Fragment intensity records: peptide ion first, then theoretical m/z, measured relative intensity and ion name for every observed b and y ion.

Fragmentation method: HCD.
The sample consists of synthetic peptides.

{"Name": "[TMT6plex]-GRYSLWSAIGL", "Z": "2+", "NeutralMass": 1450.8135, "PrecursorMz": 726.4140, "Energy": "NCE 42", "mass_to_charge": [132.102, 189.123, 287.192, 302.207, 403.740, 443.293, 496.779, 540.295, 575.814, 606.356, 632.356, 660.867, 693.388, 806.472, 846.472, 992.552, 1079.583, 1150.621], "intensity": [13.0, 17.0, 2.0, 4.0, 10.0, 7.0, 35.0, 100.0, 51.0, 2.0, 7.0, 4.0, 5.0, 13.0, 2.0, 7.0, 19.0, 15.0], "ann": ["y1", "y2", "b1", "y3", "b5(2+)", "b2", "b6(2+)", "b7(2+)", "b8(2+)", "b3", "b9(2+)", "b10(2+)", "b4", "b5", "y8", "b6", "b7", "b8"]}

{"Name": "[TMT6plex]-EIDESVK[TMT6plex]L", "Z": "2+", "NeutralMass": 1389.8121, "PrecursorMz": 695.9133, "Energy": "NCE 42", "mass_to_charge": [359.213, 472.297, 489.360, 587.324, 588.428, 630.366, 675.460, 716.366, 803.398, 902.467, 919.530, 1032.614], "intensity": [100.0, 23.0, 51.0, 83.0, 16.0, 11.0, 23.0, 43.0, 53.0, 23.0, 24.0, 11.0], "ann": ["b1", "b2", "y2", "b3", "y3", "b7(2+)", "y4", "b4", "b5", "b6", "y6", "y7"]}

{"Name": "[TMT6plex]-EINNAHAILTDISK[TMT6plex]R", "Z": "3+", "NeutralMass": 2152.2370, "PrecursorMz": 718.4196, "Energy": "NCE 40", "mass_to_charge": [175.119, 310.208, 359.213, 366.750, 424.264, 454.743, 472.297, 474.787, 490.262, 531.329, 532.377, 546.804, 586.340, 587.871, 619.409, 623.390, 691.919, 700.383, 711.383, 727.438, 732.493, 771.420, 784.460, 841.481, 847.520, 898.023, 908.479, 948.568, 979.516, 990.070, 1061.652, 1092.600, 1174.736, 1205.684, 1245.773, 1382.832, 1421.759], "intensity": [32.0, 3.0, 33.0, 35.0, 1.0, 55.0, 16.0, 2.0, 37.0, 4.0, 2.0, 7.0, 29.0, 3.0, 6.0, 6.0, 9.0, 62.0, 5.0, 5.0, 31.0, 100.0, 4.0, 5.0, 9.0, 5.0, 12.0, 26.0, 9.0, 9.0, 28.0, 6.0, 26.0, 3.0, 26.0, 8.0, 4.0], "ann": ["y1", "y3(2+)", "b1", "y4(2+)", "y5(2+)", "b6(2+)", "b2", "y6(2+)", "b7(2+)", "y7(2+)", "y2", "b8(2+)", "b3", "y8(2+)", "y3", "y9(2+)", "y10(2+)", "b4", "b11(2+)", "y11(2+)", "y4", "b5", "y12(2+)", "y13(2+)", "y5", "y14(2+)", "b6", "y6", "b7", "b14(2+)", "y7", "b8", "y8", "b9", "y9", "y10", "b11"]}

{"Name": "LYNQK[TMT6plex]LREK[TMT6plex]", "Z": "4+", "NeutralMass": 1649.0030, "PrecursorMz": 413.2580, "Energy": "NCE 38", "mass_to_charge": [277.155, 376.276, 377.925, 387.755, 420.612, 458.626, 505.318, 512.980], "intensity": [4.0, 29.0, 9.0, 7.0, 12.0, 98.0, 16.0, 100.0], "ann": ["b2", "y1", "y5(3+)", "y4(2+)", "y6(3+)", "y7(3+)", "y2", "y8(3+)"]}